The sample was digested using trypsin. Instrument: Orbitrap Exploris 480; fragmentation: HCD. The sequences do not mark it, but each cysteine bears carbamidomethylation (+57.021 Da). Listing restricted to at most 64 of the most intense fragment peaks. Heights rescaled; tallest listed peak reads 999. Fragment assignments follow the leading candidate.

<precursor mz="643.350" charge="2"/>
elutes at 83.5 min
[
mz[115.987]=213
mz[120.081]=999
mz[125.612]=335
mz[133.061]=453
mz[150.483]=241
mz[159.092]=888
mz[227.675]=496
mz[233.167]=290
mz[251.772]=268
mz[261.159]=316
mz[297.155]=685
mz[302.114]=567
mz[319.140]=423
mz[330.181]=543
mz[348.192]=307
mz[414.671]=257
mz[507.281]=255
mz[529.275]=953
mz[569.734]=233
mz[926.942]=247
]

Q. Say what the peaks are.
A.
133.061: y1 +N
319.140: y2 +W
529.275: y4 +PL
261.159: b2 +LF
348.192: b3 +S
302.114: y2-NH3
330.181: b3-H2O
233.167: a2
297.155: int PAQ
120.081: imm F
159.092: imm W

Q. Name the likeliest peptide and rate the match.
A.
#1 LFSLPAQPLWN - confident

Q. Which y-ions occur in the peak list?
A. y1, y2 and y4.